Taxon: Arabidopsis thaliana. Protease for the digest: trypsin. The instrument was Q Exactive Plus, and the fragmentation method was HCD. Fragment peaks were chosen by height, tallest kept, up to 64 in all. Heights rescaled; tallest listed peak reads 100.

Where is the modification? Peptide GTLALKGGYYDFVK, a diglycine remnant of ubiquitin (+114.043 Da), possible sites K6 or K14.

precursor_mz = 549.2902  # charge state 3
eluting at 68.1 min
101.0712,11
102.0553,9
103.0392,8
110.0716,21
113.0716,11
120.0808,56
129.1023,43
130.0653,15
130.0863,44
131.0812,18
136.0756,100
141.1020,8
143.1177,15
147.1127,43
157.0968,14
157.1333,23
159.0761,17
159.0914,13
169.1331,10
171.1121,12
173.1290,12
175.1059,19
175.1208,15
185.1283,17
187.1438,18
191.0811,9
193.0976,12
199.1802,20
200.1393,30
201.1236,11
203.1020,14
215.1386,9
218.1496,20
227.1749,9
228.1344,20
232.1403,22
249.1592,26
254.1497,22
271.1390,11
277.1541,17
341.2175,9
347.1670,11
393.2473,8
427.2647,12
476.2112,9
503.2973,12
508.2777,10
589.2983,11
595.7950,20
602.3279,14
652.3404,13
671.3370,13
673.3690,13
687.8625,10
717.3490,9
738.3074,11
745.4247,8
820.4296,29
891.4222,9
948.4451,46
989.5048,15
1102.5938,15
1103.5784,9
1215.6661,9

The location is K6: GTLALK[+114.0429]GGYYDFVK. The fragment evidence, y(1) at 147.1127, y(4) at 508.2777 and y(5) at 671.3370, agrees with K6 but not with K14.

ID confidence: 0.99
Peaks accounted for: y(1) +K at 147.1127, y(3) +FV at 393.2473, y(4) +D at 508.2777, y(5) +Y at 671.3370, y(7) +GY at 891.4222, y(8) +G at 948.4451, y(9)^2 +K[+114.0429] at 595.7950, y(10)^2 +L at 652.3404, y(11)^2 +A at 687.8625, b(2) +GT at 159.0761, y(1)-H2O at 129.1023, y(1)-NH3 at 130.0863, b(3)-H2O at 254.1497, a(2) at 131.0812, int ALK[+114.0429] at 427.2647, imm(F) at 120.0808, imm(Y) at 136.0756